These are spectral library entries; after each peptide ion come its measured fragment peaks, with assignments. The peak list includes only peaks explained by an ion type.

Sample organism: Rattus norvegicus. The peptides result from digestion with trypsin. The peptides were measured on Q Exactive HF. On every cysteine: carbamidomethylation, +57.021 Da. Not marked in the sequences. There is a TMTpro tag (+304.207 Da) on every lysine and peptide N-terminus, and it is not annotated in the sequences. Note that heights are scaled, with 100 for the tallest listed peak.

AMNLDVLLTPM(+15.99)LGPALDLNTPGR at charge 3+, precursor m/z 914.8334
169.097 <1> (int. PA);
175.119 <2> (y(1)+);
199.180 <1> (int. LL-CO);
215.139 <3> (int. LT);
226.119 <1> (int. GPA);
227.175 <2> (int. LL);
228.134 <1> (int. NL);
229.118 <3> (int. LD);
245.095 <15> (int. PM(+15.99));
261.125 <1> (int. M(+15.99)L);
305.214 <1> (cleaved tag);
312.167 <2> (y(3)-NH3+);
328.223 <2> (int. LLT);
329.193 <10> (y(3)+);
343.161 <2> (int. NLD);
346.143 <3> (int. TPM(+15.99));
348.257 <2> (a(1)+);
358.179 <5> (int. PM(+15.99)L);
376.251 <7> (b(1)+);
397.208 <2> (int. PALD);
415.201 <3> (int. PM(+15.99)LG);
430.239 <3> (y(4)+);
507.292 <8> (b(2)+);
544.284 <4> (y(5)+);
621.335 <20> (b(3)+);
657.368 <18> (y(6)+);
734.421 <6> (b(4)+);
772.395 <10> (y(7)+);
832.419 <4> (b(5)-NH3+);
849.445 <100> (b(5)+);
885.479 <7> (y(8)+);
920.519 <5> (a(6)+);
931.486 <1> (b(6)-NH3+);
948.514 <64> (b(6)+);
956.516 <4> (y(9)+);
1033.606 <2> (a(7)+);
1043.584 <1> (b(7)-H2O+);
1044.573 <1> (b(7)-NH3+);
1053.569 <37> (y(10)+);
1061.599 <38> (b(7)+);
1092.581 <1> (y(11)-H2O+);
1093.569 <2> (y(11)-NH3+);
1110.590 <40> (y(11)+);
1174.683 <14> (b(8)+);
1223.675 <20> (y(12)+);
1257.720 <5> (b(9)-H2O+);
1275.731 <11> (b(9)+);
1306.712 <5> (y(13)-CH4SO+);
1354.775 <2> (b(10)-H2O+);
1370.708 <3> (y(13)+);
1403.765 <52> (y(14)-CH4SO+);
1449.755 <2> (y(14)-H2O+);
1467.762 <27> (y(14)+);
1504.812 <7> (y(15)-CH4SO+);
1568.809 <5> (y(15)+);
1617.898 <2> (y(16)-CH4SO+)
Chance of being right: 99%

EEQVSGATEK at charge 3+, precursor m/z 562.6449
145.061 <5> (int. SG);
145.097 <2> (int. AT-CO);
155.082 <1> (int. AT-H2O);
169.097 <1> (int. VS-H2O);
173.092 <2> (int. AT);
187.108 <1> (int. VS);
203.103 <5> (int. TE-CO);
212.103 <2> (int. GAT-H2O);
213.087 <2> (int. TE-H2O);
216.098 <2> (int. SGA);
230.114 <2> (int. GAT);
231.098 <3> (int. TE);
305.214 <8> (cleaved tag);
317.145 <2> (int. SGAT);
406.262 <1> (a(1)+);
434.257 <20> (b(1)+);
451.320 <46> (y(1)+);
535.305 <3> (a(2)+);
545.289 <2> (b(2)-H2O+);
580.362 <28> (y(2)+);
663.362 <9> (a(3)+);
663.401 <3> (y(3)-H2O+);
673.347 <6> (b(3)-H2O+);
681.410 <29> (y(3)+);
691.358 <100> (b(3)+);
734.437 <6> (y(4)-H2O+);
752.448 <5> (y(4)+);
762.431 <6> (a(4)+);
772.416 <1> (b(4)-H2O+);
790.426 <16> (b(4)+);
791.458 <6> (y(5)-H2O+);
809.469 <10> (y(5)+);
849.463 <1> (a(5)+);
859.447 <2> (b(5)-H2O+);
860.432 <2> (b(5)-NH3+);
877.458 <7> (b(5)+);
878.493 <9> (y(6)-H2O+);
896.501 <10> (y(6)+);
916.469 <5> (b(6)-H2O+);
917.461 <1> (b(6)-NH3+);
934.480 <10> (b(6)+);
977.525 <1> (a(7)+);
1005.519 <4> (b(7)+)
Chance of being right: 99%

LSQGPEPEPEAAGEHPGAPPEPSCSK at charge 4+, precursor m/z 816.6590
110.071 <20> (imm(H));
155.081 <13> (int. GP);
157.097 <11> (int. PS-CO);
185.092 <9> (int. PS);
195.113 <5> (int. PP);
199.108 <41> (int. PE-CO);
226.118 <5> (int. PGA);
227.102 <65> (int. PE);
235.119 <5> (int. HP);
284.124 <8> (int. GPE);
298.140 <14> (int. PEA);
305.214 <14> (cleaved tag);
323.171 <4> (int. PGAP);
324.131 <5> (int. GEH);
324.155 <23> (int. PEP);
363.178 <4> (int. HPGA);
369.177 <4> (int. PEAA);
390.303 <13> (a(1)+);
395.167 <3> (int. AGEH);
418.298 <41> (b(1)+);
451.320 <31> (y(1)+);
453.198 <5> (int. PEPE);
487.320 <10> (b(2)-H2O+);
505.330 <28> (b(2)+);
538.352 <50> (y(2)+);
549.268 <9> (int. PGAPPE);
555.241 <10> (int. PEAAGE);
605.394 <11> (a(3)+);
615.378 <17> (b(3)-H2O+);
633.389 <45> (b(3)+);
672.401 <5> (b(4)-H2O+);
673.383 <10> (b(4)-NH3+);
690.410 <100> (b(4)+);
698.382 <45> (y(3)+);
767.403 <5> (y(4)-H2O+);
785.414 <45> (y(4)+);
787.464 <4> (b(5)+);
864.456 <8> (y(5)-H2O+);
882.466 <94> (y(5)+);
888.510 <26> (a(6)+);
899.481 <6> (b(6)-NH3+);
916.505 <81> (b(6)+);
993.499 <5> (y(6)-H2O+);
1011.509 <6> (y(6)+);
1108.564 <16> (y(7)+);
1114.606 <7> (a(8)+);
1124.586 <4> (b(8)-H2O+);
1142.601 <25> (b(8)+);
1187.606 <9> (y(8)-H2O+);
1205.615 <89> (y(8)+);
1412.714 <4> (y(11)-H2O+);
1430.726 <25> (y(11)+);
1549.772 <3> (b(13)-H2O+);
1895.925 <4> (y(16)+);
1987.974 <10> (b(17)+);
2031.014 <8> (a(18)+);
2059.009 <9> (b(18)+);
2122.019 <17> (y(18)+);
2348.109 <4> (y(20)+)
Chance of being right: 99%

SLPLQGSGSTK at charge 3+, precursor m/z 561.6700
117.066 <2> (int. GS-CO);
145.061 <3> (int. GS);
158.092 <2> (int. QG-CO);
183.149 <5> (int. LP-CO);
186.087 <4> (int. QG);
211.144 <4> (int. LP);
276.687 <2> (y(2)++);
305.215 <12> (cleaved tag);
364.252 <2> (a(1)+);
392.247 <17> (b(1)+);
451.320 <35> (y(1)+);
477.336 <7> (a(2)+);
487.320 <8> (b(2)-H2O+);
505.331 <100> (b(2)+);
534.358 <4> (y(2)-H2O+);
552.368 <19> (y(2)+);
602.382 <24> (b(3)+);
621.391 <2> (y(3)-H2O+);
639.400 <11> (y(3)+);
687.473 <14> (a(4)+);
696.422 <16> (y(4)+);
715.468 <46> (b(4)+);
783.454 <7> (y(5)+);
815.531 <2> (a(5)+);
822.464 <7> (y(6)-H2O+);
840.475 <17> (y(6)+);
843.526 <8> (b(5)+);
883.522 <1> (b(6)-NH3+);
900.548 <2> (b(6)+);
950.522 <3> (y(7)-H2O+);
951.508 <3> (y(7)-NH3+);
968.541 <2> (y(7)+)
Chance of being right: 99%